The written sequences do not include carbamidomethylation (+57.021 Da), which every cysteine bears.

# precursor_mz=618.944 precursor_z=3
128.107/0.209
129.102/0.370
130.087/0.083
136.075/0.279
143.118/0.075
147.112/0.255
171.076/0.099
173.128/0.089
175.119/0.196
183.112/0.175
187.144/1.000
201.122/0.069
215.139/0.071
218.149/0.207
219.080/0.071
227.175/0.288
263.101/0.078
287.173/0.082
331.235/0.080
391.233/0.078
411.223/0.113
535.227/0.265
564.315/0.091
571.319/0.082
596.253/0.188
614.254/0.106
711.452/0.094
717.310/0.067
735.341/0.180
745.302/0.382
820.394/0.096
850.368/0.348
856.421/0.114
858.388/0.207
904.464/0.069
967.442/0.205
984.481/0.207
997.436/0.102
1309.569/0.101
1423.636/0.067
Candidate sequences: {"M(ox)HESLMLFDSICNNK": "98%"}
PTMs: oxidation on M1; Calculated mass: 1853.8110 Da; Bond coverage: 7 of 14; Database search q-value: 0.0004; Protein match: Guanine nucleotide-binding protein G(o) subunit alpha (Gnao1, P18872); Position in protein: 244-258; Taxon: Mus musculus; Precursor neutral mass: 1853.810 Da; Residues the ladder does not order: M1-L5, S10-I11, C12-N14
What each peak is: {"147.11": "y1", "535.23": "y4", "735.34": "y6", "850.37": "y7", "997.44": "y8", "614.25": "b5", "745.30": "b6", "858.39": "b7", "129.10": "y1-H2O", "130.09": "y1-NH3", "596.25": "b5-H2O"}

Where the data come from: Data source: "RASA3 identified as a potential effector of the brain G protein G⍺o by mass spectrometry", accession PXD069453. Sample species: Mus musculus. The protease used was trypsin. Which instrument and fragmentation? Q Exactive Plus and HCD.